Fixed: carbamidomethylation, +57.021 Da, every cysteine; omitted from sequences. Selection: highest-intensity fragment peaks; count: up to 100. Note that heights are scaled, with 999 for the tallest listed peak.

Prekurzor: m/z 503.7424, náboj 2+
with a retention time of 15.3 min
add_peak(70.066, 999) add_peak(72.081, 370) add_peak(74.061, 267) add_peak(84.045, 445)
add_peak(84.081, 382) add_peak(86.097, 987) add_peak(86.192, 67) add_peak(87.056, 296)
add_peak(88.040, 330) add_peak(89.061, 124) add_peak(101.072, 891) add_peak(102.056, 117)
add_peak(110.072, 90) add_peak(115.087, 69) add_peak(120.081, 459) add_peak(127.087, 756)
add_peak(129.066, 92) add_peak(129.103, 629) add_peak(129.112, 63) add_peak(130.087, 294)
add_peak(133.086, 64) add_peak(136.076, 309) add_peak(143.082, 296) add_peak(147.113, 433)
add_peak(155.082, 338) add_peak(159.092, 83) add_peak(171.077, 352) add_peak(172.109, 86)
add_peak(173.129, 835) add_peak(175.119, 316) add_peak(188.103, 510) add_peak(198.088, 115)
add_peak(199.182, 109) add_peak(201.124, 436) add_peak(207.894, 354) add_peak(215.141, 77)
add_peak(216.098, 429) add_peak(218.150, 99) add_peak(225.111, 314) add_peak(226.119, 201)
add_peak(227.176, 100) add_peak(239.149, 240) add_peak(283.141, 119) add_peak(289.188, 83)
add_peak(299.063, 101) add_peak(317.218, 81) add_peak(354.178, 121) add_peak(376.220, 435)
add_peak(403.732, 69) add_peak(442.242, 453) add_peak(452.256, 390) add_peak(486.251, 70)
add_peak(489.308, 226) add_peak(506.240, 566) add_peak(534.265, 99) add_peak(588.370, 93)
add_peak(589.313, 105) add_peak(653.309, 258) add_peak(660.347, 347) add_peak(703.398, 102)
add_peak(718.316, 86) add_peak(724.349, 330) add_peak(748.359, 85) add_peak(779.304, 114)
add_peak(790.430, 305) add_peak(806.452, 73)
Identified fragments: immonium P (70.066), immonium Q-NH3 (84.045), immonium Q (101.072), immonium F (120.081), a2+ (127.087), immonium R (129.112), b2+ (155.082), y1+ (175.119), b3+ (283.141), b4+ (354.178), y4-CH4SO+ (442.242), y4+ (506.240), y5-CH4SO+ (589.313), y5+ (653.309), y6-CH4SO+ (660.347), y6+ (724.349)
Proposed peptide: GPQAFPM[Oxidation]SR - secure, 99%
Molecular formula: C43H67N13O13S
Precursor mass error: +0.0 ppm
Cleavages seen: 5 of 8
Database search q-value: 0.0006
Source protein: Dynein axonemal assembly factor 3 (DNAAF3, Q8N9W5)
Protein positions: 180-188
Species: Homo sapiens

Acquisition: The sample was sourced from Homo sapiens. SPAG1 immunoprecipitates were run briefly into SDS-PAGE, reduced, alkylated and digested with trypsin in gel, then desalted on C18. They were analysed by nanoLC (C18, 120 min) on a Q Exactive HF with data-dependent top-15 HCD. Enzyme: trypsin. Setup: Q Exactive HF, HCD.